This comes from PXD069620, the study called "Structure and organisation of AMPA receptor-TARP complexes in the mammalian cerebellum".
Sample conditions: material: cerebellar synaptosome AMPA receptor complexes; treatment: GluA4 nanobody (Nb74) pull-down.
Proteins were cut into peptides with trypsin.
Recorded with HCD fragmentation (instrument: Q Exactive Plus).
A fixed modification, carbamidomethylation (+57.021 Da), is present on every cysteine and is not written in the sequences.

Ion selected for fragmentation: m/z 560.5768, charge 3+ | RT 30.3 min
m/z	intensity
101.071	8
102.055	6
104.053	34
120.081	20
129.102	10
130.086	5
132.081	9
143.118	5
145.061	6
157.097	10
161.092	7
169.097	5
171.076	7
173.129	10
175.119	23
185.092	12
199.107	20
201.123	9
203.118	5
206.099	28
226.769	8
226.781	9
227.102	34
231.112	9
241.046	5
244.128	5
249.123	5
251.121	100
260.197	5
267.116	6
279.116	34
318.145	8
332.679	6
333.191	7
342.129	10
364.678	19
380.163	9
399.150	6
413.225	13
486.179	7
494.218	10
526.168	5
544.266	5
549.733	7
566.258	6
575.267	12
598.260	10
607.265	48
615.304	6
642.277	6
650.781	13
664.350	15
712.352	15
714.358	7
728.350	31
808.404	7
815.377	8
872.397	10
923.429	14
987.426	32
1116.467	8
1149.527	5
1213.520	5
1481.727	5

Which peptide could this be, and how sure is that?
MFTSPEN[Deamidated]GSP[Oxidation]AMTHR, 90%; alternatively MFTSPEN[Deamidated]GSPAM[Oxidation]THR, 10%

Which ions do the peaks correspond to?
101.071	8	unknown
102.055	6	imm(E)
104.053	34	imm(M)
120.081	20	imm(F)
129.102	10	unknown
130.086	5	unknown
132.081	9	unknown
143.118	5	unknown
145.061	6	internal-GS
157.097	10	internal-SP-CO
161.092	7	unknown
169.097	5	unknown
171.076	7	unknown
173.129	10	unknown
175.119	23	y1
185.092	12	internal-SP
199.107	20	internal-PE-CO
201.123	9	unknown
203.118	5	unknown
206.099	28	unknown
226.769	8	unknown
226.781	9	unknown
227.102	34	internal-PE
231.112	9	internal-FT-H2O
241.046	5	unknown
244.128	5	unknown
249.123	5	internal-FT
251.121	100	a2
260.197	5	unknown
267.116	6	unknown
279.116	34	b2
318.145	8	unknown
332.679	6	unknown
333.191	7	unknown
342.129	10	internal-PEN[Deamidated]
364.678	19	y6^2+
380.163	9	b3
399.150	6	internal-PEN[Deamidated]G
413.225	13	y3
486.179	7	internal-PEN[Deamidated]GS
494.218	10	y9^2+
526.168	5	unknown
544.266	5	y4
549.733	7	y10-H2O^2+
566.258	6	unknown
575.267	12	unknown
598.260	10	y11-H2O^2+
607.265	48	y11^2+
615.304	6	y5
642.277	6	unknown
650.781	13	y12^2+
664.350	15	unknown
712.352	15	unknown
714.358	7	unknown
728.350	31	y6
808.404	7	unknown
815.377	8	y7
872.397	10	y8
923.429	14	unknown
987.426	32	y9
1116.467	8	y10
1149.527	5	unknown
1213.520	5	y11
1481.727	5	unknown

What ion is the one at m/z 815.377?
The peak at m/z 815.377 is the ion y7, which here means the last 7 residues (SPAMTHR), charge 1+.

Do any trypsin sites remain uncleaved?
Zero missed sites.

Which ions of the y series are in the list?
y1, y3, y4, y5, y6, y7, y8, y9, y10, y11 and y12.